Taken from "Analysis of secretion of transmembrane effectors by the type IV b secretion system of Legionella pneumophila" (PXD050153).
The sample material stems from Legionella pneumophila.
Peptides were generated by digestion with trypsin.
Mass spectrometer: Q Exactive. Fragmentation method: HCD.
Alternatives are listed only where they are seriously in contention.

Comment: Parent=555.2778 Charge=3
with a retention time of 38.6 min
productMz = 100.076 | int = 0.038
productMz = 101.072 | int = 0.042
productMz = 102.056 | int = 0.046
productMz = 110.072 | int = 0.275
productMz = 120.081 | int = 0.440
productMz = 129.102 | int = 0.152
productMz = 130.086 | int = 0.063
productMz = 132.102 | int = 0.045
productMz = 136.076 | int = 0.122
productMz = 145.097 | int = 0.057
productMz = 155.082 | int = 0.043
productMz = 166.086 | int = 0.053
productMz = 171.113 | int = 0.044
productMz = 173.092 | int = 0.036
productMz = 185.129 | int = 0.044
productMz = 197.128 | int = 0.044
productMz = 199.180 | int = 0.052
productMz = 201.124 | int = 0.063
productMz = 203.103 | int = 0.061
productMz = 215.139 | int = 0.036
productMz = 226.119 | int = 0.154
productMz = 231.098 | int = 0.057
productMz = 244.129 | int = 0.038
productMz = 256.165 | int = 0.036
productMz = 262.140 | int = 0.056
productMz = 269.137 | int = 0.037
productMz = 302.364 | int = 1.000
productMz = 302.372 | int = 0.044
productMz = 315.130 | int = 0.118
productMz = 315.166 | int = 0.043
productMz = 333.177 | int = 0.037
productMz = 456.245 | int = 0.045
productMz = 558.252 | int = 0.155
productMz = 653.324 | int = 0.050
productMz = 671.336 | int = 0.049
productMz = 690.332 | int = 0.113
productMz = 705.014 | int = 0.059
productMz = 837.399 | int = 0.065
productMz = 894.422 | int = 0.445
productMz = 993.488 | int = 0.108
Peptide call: ATAAGADIVGFEDLADK - 99%
Modifications: none | Calculated mass: 1662.8101 Da | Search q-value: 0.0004 | From protein: Large ribosomal subunit protein uL1 (rplA, Q5ZYQ3) | Position in protein: 87-103 | Protein's organism: Legionella pneumophila | Residues the ladder does not order: A1-T2, G5-D7, E12-L14, D16-K17
Peak annotations: {"262.14": "y2+", "333.18": "y3+", "690.33": "y6+", "837.40": "y7+", "894.42": "y8+", "993.49": "y9+", "173.09": "b2+", "244.13": "b3+", "315.17": "b4+", "558.25": "b7+", "671.34": "b8+", "129.10": "y1-H2O+", "130.09": "y1-NH3+", "155.08": "b2-H2O+", "226.12": "b3-H2O+", "653.32": "b8-H2O+", "145.10": "a2+", "185.13": "internal LA", "315.13": "internal AGAD", "102.06": "immonium E", "120.08": "immonium F"}